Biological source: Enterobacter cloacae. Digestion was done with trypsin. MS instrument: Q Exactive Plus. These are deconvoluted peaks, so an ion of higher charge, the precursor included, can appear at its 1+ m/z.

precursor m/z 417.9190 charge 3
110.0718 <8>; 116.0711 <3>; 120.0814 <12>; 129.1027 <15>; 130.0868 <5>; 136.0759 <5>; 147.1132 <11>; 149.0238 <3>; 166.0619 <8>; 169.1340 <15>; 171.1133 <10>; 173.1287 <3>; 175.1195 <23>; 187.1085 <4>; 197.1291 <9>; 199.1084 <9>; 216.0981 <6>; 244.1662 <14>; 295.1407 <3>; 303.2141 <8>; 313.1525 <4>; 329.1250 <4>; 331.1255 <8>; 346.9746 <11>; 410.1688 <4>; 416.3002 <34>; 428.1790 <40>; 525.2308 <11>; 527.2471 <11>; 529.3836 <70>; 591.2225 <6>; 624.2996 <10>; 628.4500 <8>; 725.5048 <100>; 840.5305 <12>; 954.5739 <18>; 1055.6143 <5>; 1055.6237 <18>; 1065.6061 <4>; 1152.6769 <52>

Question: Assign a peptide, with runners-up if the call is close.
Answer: VPTNDPVILKR (confidence 99%)

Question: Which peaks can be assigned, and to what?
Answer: 175.1195 y1 +R; 303.2141 y2 +K; 416.3002 y3 +L; 529.3836 y4 +I; 628.4500 y5 +V; 725.5048 y6 +P; 840.5305 y7 +D; 954.5739 y8 +N; 1055.6237 y9 +T; 1152.6769 y10 +P; 197.1291 b2 +VP; 527.2471 b5 +TND; 624.2996 b6 +P; 169.1340 a2; 171.1133 PT-CO internal; 199.1084 PT internal; 216.0981 TN internal; 295.1407 PTN-H2O internal; 313.1525 PTN internal; 331.1255 TND internal; 428.1790 PTND internal; 525.2308 PTNDP internal

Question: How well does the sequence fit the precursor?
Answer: The m/z calculates to 417.9188, so the error is +0.4 ppm.

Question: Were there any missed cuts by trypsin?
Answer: Missed cleavage count: 1; located after K10.

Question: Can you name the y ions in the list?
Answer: y1, y2, y3, y4, y5, y6, y7, y8, y9 and y10.